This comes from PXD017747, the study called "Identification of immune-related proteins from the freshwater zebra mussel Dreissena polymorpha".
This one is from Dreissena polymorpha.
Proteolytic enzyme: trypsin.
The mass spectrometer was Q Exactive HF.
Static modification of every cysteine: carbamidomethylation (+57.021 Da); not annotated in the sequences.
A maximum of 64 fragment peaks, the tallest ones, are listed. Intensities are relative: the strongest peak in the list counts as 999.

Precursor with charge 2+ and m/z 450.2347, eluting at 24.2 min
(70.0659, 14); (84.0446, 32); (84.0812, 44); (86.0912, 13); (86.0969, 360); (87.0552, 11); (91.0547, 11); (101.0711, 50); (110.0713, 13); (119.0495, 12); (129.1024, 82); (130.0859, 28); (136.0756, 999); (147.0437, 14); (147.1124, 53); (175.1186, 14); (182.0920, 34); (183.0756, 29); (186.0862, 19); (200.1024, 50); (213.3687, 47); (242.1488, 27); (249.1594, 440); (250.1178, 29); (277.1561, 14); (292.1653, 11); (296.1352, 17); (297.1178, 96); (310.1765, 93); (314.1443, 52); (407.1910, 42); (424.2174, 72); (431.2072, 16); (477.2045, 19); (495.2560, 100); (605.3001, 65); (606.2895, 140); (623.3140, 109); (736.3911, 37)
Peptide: YIQANYK
Confidence: 99%
Other candidates: none
Modifications: none; Theoretical neutral mass: 898.4549 Da; Explained intensity: 87%; Bond coverage: 6 of 6; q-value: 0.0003; Measured neutral mass: 898.455 Da
Fragment annotation:
84.0446	Imm-Q-17
84.0812	Imm-K-17
86.0969	Imm-L/I
87.0552	Imm-N
101.0711	Imm-Q
129.1024	y(1)-18
130.0859	y(1)-17
136.0756	Imm-Y
147.1124	y(1)
186.0862	internal-AN
200.1024	internal-QA
242.1488	internal-IQ
249.1594	a(2)
277.1561	b(2)
292.1653	y(2)-18
310.1765	y(2)
314.1443	internal-QAN
407.1910	y(3)-17
424.2174	y(3)
495.2560	y(4)
606.2895	y(5)-17
623.3140	y(5)
736.3911	y(6)